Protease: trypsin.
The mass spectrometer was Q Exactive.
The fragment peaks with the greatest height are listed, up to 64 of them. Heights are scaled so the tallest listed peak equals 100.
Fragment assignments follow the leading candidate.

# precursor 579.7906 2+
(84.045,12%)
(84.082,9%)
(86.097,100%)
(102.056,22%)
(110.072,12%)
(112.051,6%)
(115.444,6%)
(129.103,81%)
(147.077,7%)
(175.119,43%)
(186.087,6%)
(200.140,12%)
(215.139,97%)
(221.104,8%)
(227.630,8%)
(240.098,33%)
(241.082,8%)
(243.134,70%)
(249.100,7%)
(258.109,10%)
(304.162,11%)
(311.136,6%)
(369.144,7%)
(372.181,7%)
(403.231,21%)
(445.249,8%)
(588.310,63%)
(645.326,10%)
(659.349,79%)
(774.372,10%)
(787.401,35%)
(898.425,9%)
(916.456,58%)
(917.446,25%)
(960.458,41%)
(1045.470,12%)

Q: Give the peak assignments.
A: 84.045 imm(E-H2O) | 86.097 imm(L/I) | 102.056 imm(E) | 175.119 y1 | 186.087 int GQ | 215.139 a2 | 240.098 int EQ-H2O | 243.134 b2 | 258.109 int EQ | 304.162 y2 | 372.181 b3 | 403.231 y3 | 588.310 y5 | 659.349 y6 | 787.401 y7 | 916.456 y8

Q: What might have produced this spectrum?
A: LEEQAGQVER (very high, 99%)

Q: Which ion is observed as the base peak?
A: The m/z 86.097 peak is imm(L/I), meaning the immonium ion of leucine or isoleucine.